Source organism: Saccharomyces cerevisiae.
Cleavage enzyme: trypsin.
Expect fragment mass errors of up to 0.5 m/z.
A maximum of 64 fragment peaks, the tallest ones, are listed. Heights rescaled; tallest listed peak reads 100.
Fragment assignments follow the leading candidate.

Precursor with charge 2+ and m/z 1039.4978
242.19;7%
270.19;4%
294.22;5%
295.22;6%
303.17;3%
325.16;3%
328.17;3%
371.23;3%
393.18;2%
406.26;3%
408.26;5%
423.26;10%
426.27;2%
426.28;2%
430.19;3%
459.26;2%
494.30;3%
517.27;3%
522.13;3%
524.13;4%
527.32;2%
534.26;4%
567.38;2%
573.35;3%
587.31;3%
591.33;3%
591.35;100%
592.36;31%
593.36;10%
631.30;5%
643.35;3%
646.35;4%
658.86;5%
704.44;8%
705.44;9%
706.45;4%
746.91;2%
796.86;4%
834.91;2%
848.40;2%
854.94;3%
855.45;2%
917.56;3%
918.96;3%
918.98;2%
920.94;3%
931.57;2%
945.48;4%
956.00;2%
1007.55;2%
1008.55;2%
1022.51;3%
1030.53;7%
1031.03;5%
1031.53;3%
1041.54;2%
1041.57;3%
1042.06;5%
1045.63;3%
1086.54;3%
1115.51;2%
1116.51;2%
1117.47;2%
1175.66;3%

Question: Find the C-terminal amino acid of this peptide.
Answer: Phenylalanine, symbol F.

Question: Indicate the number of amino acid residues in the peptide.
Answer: It has 18 residues.

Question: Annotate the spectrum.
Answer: y2 at 294.22 | y3 at 423.26 | y4 at 494.30 | y5 at 591.35 | y6 at 704.44 | y8 at 931.57 | y13(2+) at 746.91 | y16(2+) at 918.96 | b2 at 242.19 | b3 at 371.23 | b6 at 643.35 | y3-17 at 406.26 | y5-18 at 573.35 | y9-18 at 1041.57 | parent-18(2+) at 1030.53 | y5 13C at 592.36

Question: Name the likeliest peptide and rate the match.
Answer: LQEQSGNM[+15.9949]DQNLLPAEKF, probability 0.99